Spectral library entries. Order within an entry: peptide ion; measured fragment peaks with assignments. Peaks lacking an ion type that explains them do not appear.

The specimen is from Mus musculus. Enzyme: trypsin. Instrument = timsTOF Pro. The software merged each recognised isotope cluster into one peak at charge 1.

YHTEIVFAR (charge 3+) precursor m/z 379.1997
<peaks>
239.11	2.0 internal HT
246.16	4.7 y(2)+
273.14	1.1 a(2)+
376.19	3.1 y(3)-NH3+
384.17	4.2 b(3)-H2O+
393.22	92.9 y(3)+
402.18	5.2 b(3)+
492.29	43.6 y(4)+
503.22	4.5 a(4)+
513.21	11.1 b(4)-H2O+
531.22	65.2 b(4)+
605.38	2.0 y(5)+
616.31	13.3 a(5)+
626.29	21.3 b(5)-H2O+
644.30	100.0 b(5)+
725.36	2.3 b(6)-H2O+
743.37	14.4 b(6)+
</peaks>
Conf.: 0.98

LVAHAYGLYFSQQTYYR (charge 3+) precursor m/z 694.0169
<peaks>
338.18	3.6 y(2)+
429.71	5.1 y(6)++
464.71	6.5 y(7)-NH3++
473.23	14.1 y(7)++
501.25	17.5 y(3)+
602.29	50.6 y(4)+
712.38	4.1 b(7)+
730.35	70.3 y(5)+
825.46	46.3 b(8)+
858.41	38.1 y(6)+
862.92	3.7 b(15)-H2O++
928.41	4.8 y(7)-NH3+
945.44	48.2 y(7)+
988.53	43.7 b(9)+
1092.51	35.0 y(8)+
1135.60	24.9 b(10)+
1222.63	33.5 b(11)+
1255.58	8.5 y(9)+
1332.69	12.4 b(12)-H2O+
1350.68	29.9 b(12)+
1478.75	17.4 b(13)+
1579.78	10.1 b(14)+
1905.91	7.5 b(16)+
2080.04	100.0 parent+
</peaks>
Conf.: 0.99

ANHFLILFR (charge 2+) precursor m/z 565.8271
<peaks>
305.14	1.5 b(3)-H2O+
306.12	1.0 b(3)-NH3+
323.15	4.6 b(3)+
435.27	5.1 y(3)+
453.18	1.7 b(4)-NH3+
470.21	4.0 b(4)+
548.36	5.5 y(4)+
583.30	1.3 b(5)+
661.44	17.8 y(5)+
808.51	27.8 y(6)+
945.57	19.7 y(7)+
1059.62	4.4 y(8)+
1130.65	100.0 parent+
</peaks>
Conf.: 0.99

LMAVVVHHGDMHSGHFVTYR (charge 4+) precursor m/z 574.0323
<peaks>
217.13	1.1 a(2)+
245.13	1.0 b(2)+
538.30	1.1 y(4)+
617.79	2.9 y(10)++
703.82	2.3 y(12)++
879.45	2.0 y(7)+
966.47	1.3 y(8)+
1543.69	5.8 y(13)+
1680.75	3.1 y(14)+
1779.81	6.0 y(15)+
1878.88	23.5 y(16)+
1977.94	6.6 y(17)+
2030.95	1.4 y(18)-H2O+
2048.98	100.0 y(18)+
2180.03	36.5 y(19)+
2293.11	43.7 parent+
</peaks>
Conf.: 0.99

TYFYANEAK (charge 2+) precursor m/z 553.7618
<peaks>
237.12	6.9 a(2)+
265.12	13.0 b(2)+
315.13	3.6 internal ANE
413.19	3.0 y(7)-NH3++
461.23	6.9 y(4)+
532.28	18.7 y(5)+
695.34	35.7 y(6)+
842.40	100.0 y(7)+
1005.46	6.3 y(8)+
</peaks>
Conf.: 0.99